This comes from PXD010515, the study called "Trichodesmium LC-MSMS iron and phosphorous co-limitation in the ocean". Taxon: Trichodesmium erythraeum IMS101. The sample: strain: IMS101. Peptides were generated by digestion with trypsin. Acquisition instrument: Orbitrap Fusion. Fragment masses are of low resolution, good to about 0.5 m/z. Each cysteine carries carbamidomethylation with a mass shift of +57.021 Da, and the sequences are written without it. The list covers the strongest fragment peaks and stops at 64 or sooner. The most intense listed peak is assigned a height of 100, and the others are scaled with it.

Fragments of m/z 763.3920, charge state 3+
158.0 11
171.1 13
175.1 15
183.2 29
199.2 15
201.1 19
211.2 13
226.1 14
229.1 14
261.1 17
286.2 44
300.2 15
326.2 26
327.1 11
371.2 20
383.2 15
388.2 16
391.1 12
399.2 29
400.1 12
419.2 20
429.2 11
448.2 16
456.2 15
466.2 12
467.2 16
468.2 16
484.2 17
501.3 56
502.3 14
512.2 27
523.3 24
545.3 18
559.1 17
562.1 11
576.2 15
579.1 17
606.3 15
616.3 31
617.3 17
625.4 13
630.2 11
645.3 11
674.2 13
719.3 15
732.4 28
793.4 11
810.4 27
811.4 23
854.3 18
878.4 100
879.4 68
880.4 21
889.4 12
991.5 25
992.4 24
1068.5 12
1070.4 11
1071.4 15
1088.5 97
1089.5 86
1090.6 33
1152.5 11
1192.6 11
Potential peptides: {"LGDILLM[+15.9949]ENGQPLDFDLAAAR": "99%"}
Mods: oxidation on M7
Elemental formula: C100H162N26O33S
Calculated mass: 2287.1518 Da
Precursor error: +1.0 ppm
Matched intensity: 46%
Cleavages seen: 12 of 20
Protein's organism: Trichodesmium erythraeum
Precursor neutral mass: 2287.154 Da
Residues the ladder does not order: L1-G2, M7-Q11, D14-F15
Fragment matches: 158.0 [y1-NH3], 171.1 [b2], 175.1 [y1], 229.1 [y2-NH3], 286.2 [b3], 371.2 [y4-NH3 or a4], 388.2 [y4], 399.2 [b4], 484.2 [y5-NH3 or a5], 501.3 [y5], 502.3 [y5 iso1], 512.2 [b5], 545.3 [y10^2+], 616.3 [y6], 617.3 [y6 iso1], 625.4 [b6], 878.4 [y8], 879.4 [y8 iso1], 889.4 [y16^2+], 991.5 [y9], 1088.5 [y10]